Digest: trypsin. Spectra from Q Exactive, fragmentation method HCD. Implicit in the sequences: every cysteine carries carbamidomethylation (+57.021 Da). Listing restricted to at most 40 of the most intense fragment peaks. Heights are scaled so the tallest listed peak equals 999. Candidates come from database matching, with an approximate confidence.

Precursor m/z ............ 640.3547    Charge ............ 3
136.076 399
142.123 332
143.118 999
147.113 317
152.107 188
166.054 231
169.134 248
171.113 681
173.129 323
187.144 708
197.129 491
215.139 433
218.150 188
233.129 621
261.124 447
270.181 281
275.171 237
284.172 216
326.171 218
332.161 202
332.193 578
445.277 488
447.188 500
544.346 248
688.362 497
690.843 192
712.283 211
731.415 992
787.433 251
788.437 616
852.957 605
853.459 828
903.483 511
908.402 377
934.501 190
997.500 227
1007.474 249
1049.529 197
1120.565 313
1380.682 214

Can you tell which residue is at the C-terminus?
Lysine, written K.

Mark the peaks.
136.076 is imm Y, 143.118 is internal LG-CO, 147.113 is y1, 171.113 is internal LG, 187.144 is a2, 197.129 is b2-H2O, 215.139 is b2, 218.150 is y2, 233.129 is internal PY-CO, 261.124 is internal PY, 270.181 is internal VLG, 275.171 is y3, 326.171 is b3-H2O, 332.193 is y4, 445.277 is y5, 544.346 is y6, 731.415 is y13++, 788.437 is y14++, 852.957 is y15++, 853.459 is y15++ M+1, 903.483 is y16++

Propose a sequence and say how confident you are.
  LTENPQRPYYLVLGGAK (prob. 99%)

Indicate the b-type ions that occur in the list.
b2.

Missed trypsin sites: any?
None were missed.

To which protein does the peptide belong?
Phosphoglycerate kinase (pgk, B5Y8I0, Coprothermobacter proteolyticus), residues 182 to 198.